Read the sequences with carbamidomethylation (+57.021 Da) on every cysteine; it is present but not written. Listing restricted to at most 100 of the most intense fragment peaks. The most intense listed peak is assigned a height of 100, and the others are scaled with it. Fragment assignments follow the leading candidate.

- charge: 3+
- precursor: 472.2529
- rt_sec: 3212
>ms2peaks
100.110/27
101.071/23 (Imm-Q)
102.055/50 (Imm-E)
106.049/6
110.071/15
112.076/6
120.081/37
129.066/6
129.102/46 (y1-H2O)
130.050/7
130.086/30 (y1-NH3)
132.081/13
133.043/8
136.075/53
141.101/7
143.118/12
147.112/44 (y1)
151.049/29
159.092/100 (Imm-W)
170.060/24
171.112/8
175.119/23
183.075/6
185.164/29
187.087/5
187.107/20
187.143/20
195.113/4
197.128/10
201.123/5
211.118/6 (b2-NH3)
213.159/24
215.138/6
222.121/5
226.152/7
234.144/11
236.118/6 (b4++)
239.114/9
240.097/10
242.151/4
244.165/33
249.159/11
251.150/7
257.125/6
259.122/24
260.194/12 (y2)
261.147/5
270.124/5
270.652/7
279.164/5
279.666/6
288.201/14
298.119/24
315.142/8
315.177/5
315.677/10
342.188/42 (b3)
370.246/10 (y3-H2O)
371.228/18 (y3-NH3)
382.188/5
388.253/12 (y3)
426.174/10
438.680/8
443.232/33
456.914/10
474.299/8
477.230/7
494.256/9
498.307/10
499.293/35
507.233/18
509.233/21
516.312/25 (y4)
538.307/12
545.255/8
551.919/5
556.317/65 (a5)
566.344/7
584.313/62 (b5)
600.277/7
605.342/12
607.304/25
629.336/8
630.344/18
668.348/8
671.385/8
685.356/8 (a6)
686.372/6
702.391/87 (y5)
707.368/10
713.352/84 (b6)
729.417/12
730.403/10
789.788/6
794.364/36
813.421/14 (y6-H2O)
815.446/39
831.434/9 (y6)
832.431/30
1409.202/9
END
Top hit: ARNELEWQQLK
Confidence: 0.99
Alternative assignments: nothing close
Modifications: none | Elemental formula: C62H99N19O19 | Monoisotopic mass: 1413.7365 Da | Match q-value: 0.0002 | Neutral mass: 1413.737 Da | Order not fixed by the main ion series: A1-N3

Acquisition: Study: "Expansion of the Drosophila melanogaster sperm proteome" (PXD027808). The sample comes from Drosophila melanogaster. Proteomic analysis of sperm isolated from seminal vesicles of Drosophila melanogaster males to expand the sperm proteome. Sperm came from 7-day-old virgin and mated males, about 300 males pooled per replicate, with two biological replicates per condition planned. Peptides were generated by digestion with trypsin. Run on Q Exactive.